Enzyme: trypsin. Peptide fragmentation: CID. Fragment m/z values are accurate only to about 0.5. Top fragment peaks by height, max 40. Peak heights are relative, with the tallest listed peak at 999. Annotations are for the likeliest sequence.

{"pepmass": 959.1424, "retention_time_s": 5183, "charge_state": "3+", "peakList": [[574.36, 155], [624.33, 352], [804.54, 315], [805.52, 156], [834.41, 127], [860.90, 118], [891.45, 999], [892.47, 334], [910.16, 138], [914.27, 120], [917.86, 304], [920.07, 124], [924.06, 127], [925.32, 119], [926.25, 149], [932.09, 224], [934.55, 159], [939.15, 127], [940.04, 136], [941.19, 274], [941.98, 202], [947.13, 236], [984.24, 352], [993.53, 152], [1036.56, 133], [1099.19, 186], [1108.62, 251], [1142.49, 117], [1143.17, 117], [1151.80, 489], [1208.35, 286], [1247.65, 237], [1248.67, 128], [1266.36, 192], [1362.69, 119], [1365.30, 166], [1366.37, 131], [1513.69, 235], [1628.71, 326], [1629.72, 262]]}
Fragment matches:
m/z 804.54: y7
m/z 891.45: y8
m/z 1247.65: y12
m/z 624.33: y12 2+
m/z 1362.69: y13
m/z 834.41: y16 2+
m/z 1151.80: y23 2+
m/z 1208.35: y24 2+
m/z 574.36: b5
m/z 1513.69: b15
m/z 1628.71: b16
m/z 1036.56: b21 2+
m/z 1266.36: b25 2+
m/z 1365.30: b27 2+
m/z 1099.19: y22-H2O 2+
m/z 1142.49: y23-H2O 2+
m/z 984.24: b20-H2O 2+
m/z 805.52: y7 isotope
m/z 892.47: y8 isotope
m/z 1248.67: y12 isotope
m/z 1629.72: b16 isotope
Leading candidate: SLFLLSGGGNDFSAFDPSTASPQAYVVK (confidence 90%)
Formula: C131H195N31O42 | Calculated monoisotopic mass: 2874.4076 Da | Precursor error: -0.8 ppm | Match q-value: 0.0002 | Measured neutral mass: 2874.405 Da | Order taken from the database: S1-L4, S6-F12, S13-F15, P17-A20, P22-Y25